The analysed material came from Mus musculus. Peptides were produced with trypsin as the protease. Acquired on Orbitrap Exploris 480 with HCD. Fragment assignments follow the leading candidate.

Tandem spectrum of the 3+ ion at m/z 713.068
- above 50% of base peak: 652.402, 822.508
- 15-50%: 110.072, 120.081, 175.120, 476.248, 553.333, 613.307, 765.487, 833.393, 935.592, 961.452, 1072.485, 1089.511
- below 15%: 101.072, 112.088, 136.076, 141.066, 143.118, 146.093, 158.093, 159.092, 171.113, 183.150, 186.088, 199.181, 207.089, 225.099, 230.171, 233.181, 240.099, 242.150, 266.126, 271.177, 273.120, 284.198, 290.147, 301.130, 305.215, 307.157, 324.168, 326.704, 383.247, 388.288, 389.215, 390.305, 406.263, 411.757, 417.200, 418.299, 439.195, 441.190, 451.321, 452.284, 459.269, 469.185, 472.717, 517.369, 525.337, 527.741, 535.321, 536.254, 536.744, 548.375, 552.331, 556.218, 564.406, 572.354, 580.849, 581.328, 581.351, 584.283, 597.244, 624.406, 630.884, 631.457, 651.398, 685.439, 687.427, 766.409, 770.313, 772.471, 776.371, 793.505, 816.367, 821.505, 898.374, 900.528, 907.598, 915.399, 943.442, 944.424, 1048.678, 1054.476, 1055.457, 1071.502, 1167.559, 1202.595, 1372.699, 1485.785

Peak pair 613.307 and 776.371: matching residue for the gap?
The gap equals 163.064 and corresponds to tyrosine (Y), which has a residue mass of 163.063.

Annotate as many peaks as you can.
175.120 y1 +R
290.147 y2 +D
389.215 y3 +V
476.248 y4 +S
613.307 y5 +H
307.157 y5^2
776.371 y6 +Y
833.393 y7 +G
417.200 y7^2
961.452 y8 +Q
1089.511 y9 +Q
1202.595 y10 +L
1372.699 y12 +GL
1485.785 y13 +L
406.263 b1 +[TMTpro]-T
553.333 b2 +F
652.402 b3 +V
765.487 b4 +L
822.508 b5 +G
935.592 b6 +L
1048.678 b7 +L
158.093 y1-NH3
273.120 y2-NH3
816.367 y7-NH3
943.442 y8-H2O
944.424 y8-NH3
472.717 y8-NH3^2
1071.502 y9-H2O
1072.485 y9-NH3
536.254 y9-H2O^2
536.744 y9-NH3^2
535.321 b2-H2O
525.337 a2
624.406 a3
907.598 a6
143.118 int. LG-CO
171.113 int. LG
186.088 int. QG
207.089 int. HS-H2O
225.099 int. HS
242.150 int. LQ
284.198 int. LGL
301.130 int. YH
324.168 int. HSV
439.195 int. HSVD
101.072 imm(Q)
110.072 imm(H)
112.088 imm(R-NH3)
120.081 imm(F)
136.076 imm(Y)
305.215 cleaved tag

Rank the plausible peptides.
1. [TMTpro]-TFVLGLLQQGYHSVDR, probability 0.99

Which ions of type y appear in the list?
y1, y2, y3, y4, y5, y6, y7, y8, y9, y10, y12 and y13.

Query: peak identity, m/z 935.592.
Identity of m/z 935.592: b6 - the first 6 residues (TFVLGL), charge 1+.

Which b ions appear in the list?
b1, b2, b3, b4, b5, b6 and b7.

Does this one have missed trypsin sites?
Zero.